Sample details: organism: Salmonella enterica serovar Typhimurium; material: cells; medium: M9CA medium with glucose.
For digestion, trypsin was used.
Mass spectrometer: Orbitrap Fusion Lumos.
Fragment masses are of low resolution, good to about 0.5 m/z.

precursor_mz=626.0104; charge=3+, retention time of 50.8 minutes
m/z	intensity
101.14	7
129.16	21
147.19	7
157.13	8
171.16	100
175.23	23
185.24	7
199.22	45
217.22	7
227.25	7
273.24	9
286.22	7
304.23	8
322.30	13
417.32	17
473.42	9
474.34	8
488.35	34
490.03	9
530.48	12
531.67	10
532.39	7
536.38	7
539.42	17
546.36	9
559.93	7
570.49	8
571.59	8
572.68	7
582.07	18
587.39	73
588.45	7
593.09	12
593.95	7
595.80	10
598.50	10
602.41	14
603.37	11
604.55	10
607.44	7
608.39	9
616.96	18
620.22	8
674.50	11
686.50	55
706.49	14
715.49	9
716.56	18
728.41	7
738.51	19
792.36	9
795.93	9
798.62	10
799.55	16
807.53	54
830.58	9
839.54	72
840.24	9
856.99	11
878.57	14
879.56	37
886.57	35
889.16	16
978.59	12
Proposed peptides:
#1 VVSDKM(+15.99)EK(+57.02)SIVVAIER | 0.70
#2 VVSDK(+57.02)M(+15.99)EKSIVVAIER | 0.20
Observed mass: 1875.009 Da
Annotated peaks (best match): 175.23 is y1 | 304.23 is y2 | 417.32 is y3 | 488.35 is y4 | 587.39 is y5 | 686.50 is y6 | 799.55 is y7 | 886.57 is y8 | 536.38 is y9 2+ | 674.50 is y11 2+ | 738.51 is y12 2+ | 795.93 is y13 2+ | 839.54 is y14 2+ | 889.16 is y15 2+ | 199.22 is b2 | 539.42 is b9 2+ | 595.80 is b10 2+ | 157.13 is y1-H2O | 530.48 is b9-H2O 2+ | 171.16 is a2 | 620.22 is precursor-H2O 3+ | 588.45 is y5 M+1